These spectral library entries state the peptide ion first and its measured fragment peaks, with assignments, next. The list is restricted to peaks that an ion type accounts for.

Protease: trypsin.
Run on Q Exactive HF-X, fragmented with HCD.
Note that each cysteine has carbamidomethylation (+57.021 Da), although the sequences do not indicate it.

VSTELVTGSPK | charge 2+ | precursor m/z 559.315
102.06 120 immonium E
129.10 999 y1-H2O
130.09 119 y1-NH3
147.11 260 y1
159.12 447 a2
169.10 90 b2-H2O
185.17 109 internal-LV-CO
187.11 393 b2
201.13 297 internal-VT
203.11 166 internal-TE-CO
213.09 177 internal-TE-H2O
213.16 97 internal-LV
231.10 337 internal-TE
244.17 424 y2
270.15 246 b3-H2O
326.18 130 internal-TEL-H2O
331.20 146 y3
344.19 116 internal-TEL
370.21 102 y4-H2O
388.22 200 y4
431.22 97 internal-STEL
457.26 313 y9-H2O++
489.27 623 y5
588.34 727 y6
701.43 817 y7
830.47 437 y8
931.52 545 y9
1018.55 509 y10
Confidence in the match: near certain, 99%

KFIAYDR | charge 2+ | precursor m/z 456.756
120.08 174 immonium F
136.08 118 immonium Y
158.09 57 y1-NH3
175.12 380 y1
258.17 57 b2-H2O
259.15 99 b2-NH3
448.25 252 prec-NH3++
453.21 74 y3
524.25 328 y4
637.34 999 y5
784.41 612 y6
Confidence in the match: near certain, 99%

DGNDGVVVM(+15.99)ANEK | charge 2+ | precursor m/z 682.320
129.10 272 y1-H2O
147.12 218 y1
173.06 139 b2
256.17 142 internal-GVV
287.10 241 b3
390.20 124 y3
402.13 190 b4
442.13 227 b5-NH3
461.24 178 y4
541.20 226 b6-NH3
608.28 312 y5
643.36 167 y6-CH4SO
707.35 528 y6
742.42 351 y7-CH4SO
806.42 999 y7
905.49 132 y8
Confidence in the match: near certain, 99%

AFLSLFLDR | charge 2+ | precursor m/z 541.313
120.08 789 immonium F
175.12 252 y1
191.12 999 a2
219.12 800 b2
550.31 435 y4
663.39 280 y5
750.42 921 y6
863.51 704 y7
Confidence in the match: near certain, 99%

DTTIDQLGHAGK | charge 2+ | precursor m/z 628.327
129.10 746 y1-H2O
147.11 121 y1
187.15 273 internal-TI-CO
189.09 276 a2
199.07 189 b2-H2O
201.13 246 internal-ID-CO
204.14 189 y2
215.14 86 internal-TI
217.08 191 b2
229.12 324 internal-ID
275.17 224 y3
300.12 902 b3-H2O
318.13 214 b3
412.24 148 y4
413.21 176 b4-H2O
469.26 409 y5
511.28 122 y10-H2O++
520.29 228 y10++
570.81 82 y11++
582.34 227 y6
619.32 111 prec-H2O++
619.81 80 prec-NH3++
693.38 146 y7-NH3
710.40 193 y7
825.43 999 y8
938.52 366 y9
Confidence in the match: near certain, 99%